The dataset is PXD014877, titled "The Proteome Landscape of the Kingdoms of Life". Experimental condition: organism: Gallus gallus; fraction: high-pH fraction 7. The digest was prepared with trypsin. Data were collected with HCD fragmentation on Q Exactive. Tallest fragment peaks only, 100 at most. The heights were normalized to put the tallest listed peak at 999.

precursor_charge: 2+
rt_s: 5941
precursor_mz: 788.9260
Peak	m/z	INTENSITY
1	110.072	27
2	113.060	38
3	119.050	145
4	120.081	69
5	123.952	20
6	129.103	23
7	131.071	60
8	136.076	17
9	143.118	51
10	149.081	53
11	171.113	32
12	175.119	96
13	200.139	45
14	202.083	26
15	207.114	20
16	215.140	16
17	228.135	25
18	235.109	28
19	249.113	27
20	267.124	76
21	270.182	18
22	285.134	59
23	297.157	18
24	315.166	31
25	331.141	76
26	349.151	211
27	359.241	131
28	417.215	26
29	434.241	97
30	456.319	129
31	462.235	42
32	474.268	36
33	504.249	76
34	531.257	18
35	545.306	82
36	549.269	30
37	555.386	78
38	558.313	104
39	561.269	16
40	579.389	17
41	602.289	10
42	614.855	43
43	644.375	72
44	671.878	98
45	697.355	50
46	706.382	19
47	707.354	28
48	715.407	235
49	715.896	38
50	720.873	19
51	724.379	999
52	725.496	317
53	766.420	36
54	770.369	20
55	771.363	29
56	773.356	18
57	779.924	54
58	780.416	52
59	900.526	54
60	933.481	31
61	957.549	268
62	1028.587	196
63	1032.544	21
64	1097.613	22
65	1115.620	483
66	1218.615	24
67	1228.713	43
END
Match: FSNISAGK[+57.0215]AVADAIR
Est. probability: 0.90
Chemical formula: C68H113N21O22
Calculated mass: 1575.8369 Da
Mass error: +0.3 ppm
Explained intensity: 55%
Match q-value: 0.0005
Observed mass: 1575.837 Da
Order taken from the database: F1-S2, A13-I14
Interpreted peaks: 120.081 [imm. F], 143.118 [int. AV-CO], 171.113 [int. AV], 175.119 [y1], 200.139 [int. NI-CO], 202.083 [int. SN], 207.114 [a2], 228.135 [int. NI], 235.109 [b2], 297.157 [int. SNI-H2O], 315.166 [int. SNI], 331.141 [b3-H2O], 349.151 [b3], 359.241 [y3], 434.241 [a4], 462.235 [b4], 474.268 [y4], 531.257 [b5-H2O], 545.306 [y5], 549.269 [b5], 558.313 [y11(2+)], 602.289 [b6-H2O], 614.855 [y12(2+)], 644.375 [y6], 671.878 [y13(2+)], 706.382 [y14-H2O(2+)], 715.407 [y7], 779.924 [precursor-H2O(2+)], 780.416 [precursor-NH3(2+)], 900.526 [y8], 933.481 [b9], 957.549 [y9], 1028.587 [y10], 1032.544 [b10], 1097.613 [y11-H2O], 1115.620 [y11], 1218.615 [b12], 1228.713 [y12]